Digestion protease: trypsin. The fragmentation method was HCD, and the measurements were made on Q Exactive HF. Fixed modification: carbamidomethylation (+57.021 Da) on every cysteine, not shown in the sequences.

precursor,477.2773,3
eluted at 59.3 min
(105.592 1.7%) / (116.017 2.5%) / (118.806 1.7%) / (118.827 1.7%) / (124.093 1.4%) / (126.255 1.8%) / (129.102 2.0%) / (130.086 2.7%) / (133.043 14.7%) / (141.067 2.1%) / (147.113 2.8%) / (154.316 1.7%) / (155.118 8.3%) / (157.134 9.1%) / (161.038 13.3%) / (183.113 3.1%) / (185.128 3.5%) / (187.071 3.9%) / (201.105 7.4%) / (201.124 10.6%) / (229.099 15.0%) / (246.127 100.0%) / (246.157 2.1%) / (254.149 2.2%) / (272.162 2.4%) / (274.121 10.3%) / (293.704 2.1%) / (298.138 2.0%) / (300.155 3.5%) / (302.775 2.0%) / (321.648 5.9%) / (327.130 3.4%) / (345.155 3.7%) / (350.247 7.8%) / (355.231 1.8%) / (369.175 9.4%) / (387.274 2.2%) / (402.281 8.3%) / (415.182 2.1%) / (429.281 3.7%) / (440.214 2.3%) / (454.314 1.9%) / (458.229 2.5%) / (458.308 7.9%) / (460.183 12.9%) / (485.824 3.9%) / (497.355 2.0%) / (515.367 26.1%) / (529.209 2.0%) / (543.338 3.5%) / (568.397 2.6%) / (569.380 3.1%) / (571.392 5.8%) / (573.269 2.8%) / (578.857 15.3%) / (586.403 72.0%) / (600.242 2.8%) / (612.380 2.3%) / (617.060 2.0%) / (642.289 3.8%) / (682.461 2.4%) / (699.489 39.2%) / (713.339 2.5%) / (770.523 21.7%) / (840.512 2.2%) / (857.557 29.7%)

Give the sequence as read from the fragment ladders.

Given a precursor m/z of 477.2773 and a charge of 3+, the neutral mass equals 1428.810 Da.

y-ion series, C-terminus onward, starting at 19.018 (water plus a proton):
y1 147.113: +128.095 = K
y3 402.281: +255.168 = a gap that could be R + V
y4 515.367: +113.086 = L/I
y5 586.403: +71.036 = A
y6 699.489: +113.086 = L/I
y7 770.523: +71.034 = A
y8 857.557: +87.034 = S
Spacing between the final y ion and MH+: 572.26 = unidentified residues

The b ladder begins at 1.007 (a proton) and is read from the N-terminus:
b2 274.121: +273.114 = a gap that could be C(+57.02) + L/I, or S + W
b3 345.155: +71.034 = A
b4 460.183: +115.028 = D
b5 573.269: +113.086 = L/I

Combined: [273.114]ADLSALAL[255.168]K. These steps give only the mass of each gap. I and L are not distinguished.

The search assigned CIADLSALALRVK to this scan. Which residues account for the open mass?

273.114 Da is C[+57.0215]I, whose residues add up to 273.115.
255.168 Da is RV, whose residues add up to 255.170.
Calculated mass 1428.812 Da; observed 1428.810 Da.

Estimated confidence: confident, 99%
Assigned peaks: 147.113 -> y1 | 402.281 -> y3 | 515.367 -> y4 | 586.403 -> y5 | 293.704 -> y5++ | 699.489 -> y6 | 350.247 -> y6++ | 770.523 -> y7 | 857.557 -> y8 | 429.281 -> y8++ | 485.824 -> y9++ | 543.338 -> y10++ | 578.857 -> y11++ | 274.121 -> b2 | 345.155 -> b3 | 460.183 -> b4 | 573.269 -> b5 | 129.102 -> y1-H2O | 130.086 -> y1-NH3 | 497.355 -> y4-H2O | 569.380 -> y5-NH3 | 682.461 -> y6-NH3 | 642.289 -> b6-H2O | 133.043 -> a1 | 246.127 -> a2 | 157.134 -> internal IA-CO | 183.113 -> internal LS-H2O | 185.128 -> internal IA | 187.071 -> internal AD | 201.124 -> internal LS | 254.149 -> internal LSA-H2O | 272.162 -> internal LSA | 300.155 -> internal IAD | 454.314 -> internal LALR